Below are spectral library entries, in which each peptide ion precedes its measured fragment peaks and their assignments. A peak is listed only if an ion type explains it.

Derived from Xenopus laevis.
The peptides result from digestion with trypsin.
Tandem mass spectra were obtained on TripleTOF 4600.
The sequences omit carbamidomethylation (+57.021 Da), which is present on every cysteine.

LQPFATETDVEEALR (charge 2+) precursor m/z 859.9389
BEGIN PEAKS
mz 217.134 intens 19 int. PF-CO
mz 225.124 intens 6 b2-NH3
mz 242.150 intens 10 b2
mz 245.130 intens 17 int. PF
mz 259.097 intens 1 int. EE
mz 316.168 intens 13 int. PFA
mz 359.245 intens 8 y3
mz 429.203 intens 3 int. VEEA
mz 488.282 intens 7 y4
mz 546.260 intens 4 int. PFATE
mz 617.327 intens 8 y5
mz 716.401 intens 19 y6
mz 831.440 intens 8 y7
mz 888.443 intens 2 b8
mz 914.459 intens 2 y8-H2O
mz 932.482 intens 25 y8
mz 1043.513 intens 3 y9-H2O
mz 1061.520 intens 15 y9
mz 1144.573 intens 2 y10-H2O
mz 1162.576 intens 32 y10
mz 1233.609 intens 42 y11
mz 1362.658 intens 1 y12-H2O
mz 1380.680 intens 13 y12
mz 1459.716 intens 12 y13-H2O
mz 1477.732 intens 100 y13
mz 1587.772 intens 3 y14-H2O
END PEAKS
Reliability: 0.99